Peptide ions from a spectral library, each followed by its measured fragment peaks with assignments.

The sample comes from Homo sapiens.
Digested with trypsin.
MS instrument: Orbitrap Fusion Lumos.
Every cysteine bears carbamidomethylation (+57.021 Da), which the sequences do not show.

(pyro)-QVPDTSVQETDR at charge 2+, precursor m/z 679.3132
120.08[13]
122.83[10]
129.10[42]
131.08[17]
136.08[40]
147.11[12]
157.13[16]
159.08[30]
165.29[11]
165.79[12]
171.08[15]
175.12[50] "y1"
178.19[18]
178.22[23]
183.11[14] "a2"
185.09[35]
207.12[13]
209.14[16]
212.10[11]
213.09[85]
226.12[13]
228.10[23]
228.13[17]
230.11[11]
235.12[48]
286.14[19]
296.12[17] "int. PDT-H2O"
314.13[33] "int. PDT"
337.58[14]
338.18[14]
365.14[22]
391.19[28] "y3"
482.23[20]
520.24[58] "y4"
556.26[15]
565.26[28] "y10-H2O^2+"
574.27[62] "y10^2+"
580.09[14]
648.30[100] "y5"
683.27[14]
747.36[55] "y6"
781.40[14]
794.38[20]
834.39[89] "y7"
873.47[19]
891.43[88]
929.47[16]
935.44[91] "y8"
1044.49[29]
1050.47[73] "y9"
1054.49[18]
1055.47[22]
1115.54[46]
1141.51[22]
1142.52[26]
1147.51[21] "y10"
1240.61[17]
1241.61[22]
1341.63[31]
Estimated probability: 99%

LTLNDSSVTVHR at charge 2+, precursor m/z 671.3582
119.93[8]
120.08[18]
129.10[25]
136.08[15]
143.93[11]
147.11[19]
149.12[31]
149.15[63]
149.16[56]
171.11[11]
174.32[11]
175.09[14]
175.12[65] "y1"
175.13[16]
186.99[13]
187.14[52] "a2"
197.13[38] "b2-H2O"
215.14[36] "b2"
228.14[13] "int. LN"
242.15[19]
258.14[15]
272.17[14]
279.79[14]
283.14[17]
306.16[45]
310.21[18] "b3-H2O"
312.18[27] "y2"
404.46[15]
412.25[15]
512.30[36] "y4"
515.30[18]
532.32[24]
563.78[17]
572.29[18]
629.34[51]
698.40[30] "y6"
714.34[38]
785.43[62] "y7"
880.37[15]
900.45[41] "y8"
901.47[35]
908.29[15]
941.50[25]
953.24[15]
960.38[25]
997.47[21] "y9-NH3"
1014.49[100] "y9"
1127.57[46] "y10"
Estimated probability: 99%

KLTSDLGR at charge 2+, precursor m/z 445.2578
101.11[7] "a1"
104.05[9]
110.07[9]
120.08[16]
129.09[5]
129.10[98]
130.09[5]
136.08[15]
147.11[9]
149.04[18]
149.15[40]
149.16[12]
149.18[6]
158.10[4]
167.06[7]
171.11[5]
173.13[7]
175.12[24] "y1"
183.11[4]
197.16[16]
201.12[7]
203.12[29]
213.09[5]
224.18[5] "b2-H2O"
225.04[7]
225.16[5] "b2-NH3"
231.12[4]
232.14[6] "y2"
242.19[8] "b2"
245.08[4]
246.15[8]
249.16[6]
303.21[7]
306.67[7]
341.02[38]
345.22[24] "y3"
359.03[85]
362.20[5]
380.22[5]
388.21[6]
416.30[7]
435.74[10]
436.25[11]
436.74[12] "prec-NH3^2+"
441.22[4]
475.29[9]
490.23[5]
545.34[4]
547.28[14] "y5"
589.30[6]
590.31[5]
604.31[4]
612.34[6]
616.34[12]
630.32[4] "y6-H2O"
647.37[8]
648.33[100] "y6"
660.37[51]
678.32[10]
743.40[5] "y7-H2O"
759.43[16]
760.45[6]
761.41[67] "y7"
775.37[16]
Estimated probability: 99%

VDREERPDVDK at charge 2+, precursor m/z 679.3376
129.10[5] "y1-H2O"
144.52[3]
147.11[3] "y1"
175.12[4]
178.22[6]
212.28[3]
260.81[3]
361.21[5] "y3"
371.20[4] "b3"
499.24[53] "b8^2+"
508.25[5]
548.77[6] "b9^2+"
563.78[4] "y9-NH3^2+"
570.29[3]
572.29[25] "y9^2+"
606.29[76] "b10^2+"
615.29[100]
621.29[3] "y10-NH3^2+"
629.29[6] "b5"
649.83[4]
658.33[3]
670.33[31] "prec-H2O^2+"
670.83[35] "prec-NH3^2+"
729.39[5] "y6"
743.35[4]
785.38[4] "b6"
786.38[5]
858.43[5] "y7"
980.45[6] "b8-NH3"
1103.15[3]
1194.52[4] "b10-NH3"
Estimated probability: 99%